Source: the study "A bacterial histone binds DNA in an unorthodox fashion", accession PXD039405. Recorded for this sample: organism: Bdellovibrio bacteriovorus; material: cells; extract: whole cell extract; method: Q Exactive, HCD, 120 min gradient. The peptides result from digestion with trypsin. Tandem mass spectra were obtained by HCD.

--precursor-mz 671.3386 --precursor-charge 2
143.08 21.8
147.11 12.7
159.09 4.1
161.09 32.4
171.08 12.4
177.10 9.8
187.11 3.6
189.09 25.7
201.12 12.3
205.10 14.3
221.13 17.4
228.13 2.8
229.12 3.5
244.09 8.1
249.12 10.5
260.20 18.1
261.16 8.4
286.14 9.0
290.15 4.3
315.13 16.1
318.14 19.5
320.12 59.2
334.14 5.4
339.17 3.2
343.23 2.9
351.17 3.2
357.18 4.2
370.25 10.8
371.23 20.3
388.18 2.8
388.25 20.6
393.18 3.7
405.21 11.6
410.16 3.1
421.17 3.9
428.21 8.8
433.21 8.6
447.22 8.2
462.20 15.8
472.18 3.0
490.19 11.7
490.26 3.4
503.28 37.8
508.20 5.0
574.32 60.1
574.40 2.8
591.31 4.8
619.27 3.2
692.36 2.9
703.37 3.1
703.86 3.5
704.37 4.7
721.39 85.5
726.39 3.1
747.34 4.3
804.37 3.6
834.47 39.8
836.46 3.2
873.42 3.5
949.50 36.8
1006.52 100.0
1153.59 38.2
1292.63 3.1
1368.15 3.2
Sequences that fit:
1. STFGDLFADQLK (high, 99%)
Molecular formula: C61H92N14O20 | Precursor error: +1.1 ppm | Intensity explained: 86% | Cleavages seen: 10 of 11 | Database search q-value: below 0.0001 | Observed mass: 1340.663 Da | Residues whose order the peaks leave open: S1-T2
Assignments: 147.11 = y1 | 161.09 = a2 | 171.08 = b2-H2O | 177.10 = int. FG-CO | 189.09 = b2 | 201.12 = int. DL-CO | 205.10 = int. FG | 221.13 = int. TF-CO | 229.12 = int. DL | 244.09 = int. DQ | 249.12 = int. TF | 260.20 = y2 | 261.16 = int. LF | 286.14 = int. GDL | 315.13 = int. ADQ | 318.14 = b3-H2O | 320.12 = int. FGD | 334.14 = int. FAD | 357.18 = int. DQL | 370.25 = y3-H2O | 371.23 = y3-NH3 | 388.25 = y3 | 393.18 = b4 | 421.17 = int. TFGD | 428.21 = int. ADQL | 447.22 = int. DLFA | 462.20 = int. FADQ | 490.19 = b5-H2O | 503.28 = y4 | 508.20 = b5 | 574.32 = y5 | 721.39 = y6 | 834.47 = y7 | 949.50 = y8 | 1006.52 = y9 | 1153.59 = y10